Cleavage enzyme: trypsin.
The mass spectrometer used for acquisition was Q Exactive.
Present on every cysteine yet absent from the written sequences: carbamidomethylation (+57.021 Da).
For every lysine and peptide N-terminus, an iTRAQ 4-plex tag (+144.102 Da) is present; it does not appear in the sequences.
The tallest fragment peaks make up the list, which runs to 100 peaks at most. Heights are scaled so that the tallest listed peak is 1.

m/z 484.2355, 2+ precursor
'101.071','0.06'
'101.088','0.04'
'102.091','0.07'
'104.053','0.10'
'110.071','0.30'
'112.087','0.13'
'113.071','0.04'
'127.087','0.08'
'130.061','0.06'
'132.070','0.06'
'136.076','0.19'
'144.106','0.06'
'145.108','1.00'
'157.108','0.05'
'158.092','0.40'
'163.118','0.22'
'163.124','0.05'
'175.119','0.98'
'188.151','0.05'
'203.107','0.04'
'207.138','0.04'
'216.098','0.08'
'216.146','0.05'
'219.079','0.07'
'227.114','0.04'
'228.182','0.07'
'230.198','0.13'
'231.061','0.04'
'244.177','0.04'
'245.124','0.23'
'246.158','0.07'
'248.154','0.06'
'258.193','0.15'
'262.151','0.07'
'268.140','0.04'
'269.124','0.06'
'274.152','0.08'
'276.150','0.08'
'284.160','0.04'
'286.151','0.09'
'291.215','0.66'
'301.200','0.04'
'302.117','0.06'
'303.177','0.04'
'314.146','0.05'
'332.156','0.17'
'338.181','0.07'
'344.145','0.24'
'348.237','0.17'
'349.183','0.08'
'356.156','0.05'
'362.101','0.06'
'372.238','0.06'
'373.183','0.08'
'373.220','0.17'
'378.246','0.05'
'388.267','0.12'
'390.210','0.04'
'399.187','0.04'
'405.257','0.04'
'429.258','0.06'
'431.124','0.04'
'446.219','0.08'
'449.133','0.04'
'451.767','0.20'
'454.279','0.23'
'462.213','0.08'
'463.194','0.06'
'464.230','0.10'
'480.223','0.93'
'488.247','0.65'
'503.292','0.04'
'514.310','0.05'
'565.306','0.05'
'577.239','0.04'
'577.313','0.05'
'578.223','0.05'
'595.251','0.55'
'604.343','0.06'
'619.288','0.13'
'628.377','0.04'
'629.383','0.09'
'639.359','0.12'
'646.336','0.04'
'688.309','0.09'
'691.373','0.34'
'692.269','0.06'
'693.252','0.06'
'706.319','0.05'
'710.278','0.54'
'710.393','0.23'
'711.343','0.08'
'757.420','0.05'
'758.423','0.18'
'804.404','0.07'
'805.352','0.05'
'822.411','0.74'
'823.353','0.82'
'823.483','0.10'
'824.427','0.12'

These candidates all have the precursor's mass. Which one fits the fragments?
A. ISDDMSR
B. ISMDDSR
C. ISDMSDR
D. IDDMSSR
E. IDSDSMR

Candidate D. Count the b and y ions that match: 5 for A, 5 for B, 3 for C, 11 for D and 5 for E.

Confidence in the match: high, 99%
Fragment matches:
Imm-M: 104.053
Imm-R-NH3: 112.087
cleaved tag: 145.108
y1-H2O: 157.108
y1-NH3: 158.092
y1: 175.119
a1: 230.198
y2-NH3: 245.124
b1: 258.193
y2: 262.151
y3-NH3: 332.156
y3: 349.183
internal DDM: 362.101
b2: 373.220
internal DDMS: 449.133
y4-H2O: 462.213
y4-NH3: 463.194
y4: 480.223
b3: 488.247
y5-H2O: 577.239
y5-NH3: 578.223
y5: 595.251
b4: 619.288
b5-H2O: 688.309
y6-H2O: 692.269
y6-NH3: 693.252
b5: 706.319
y6: 710.278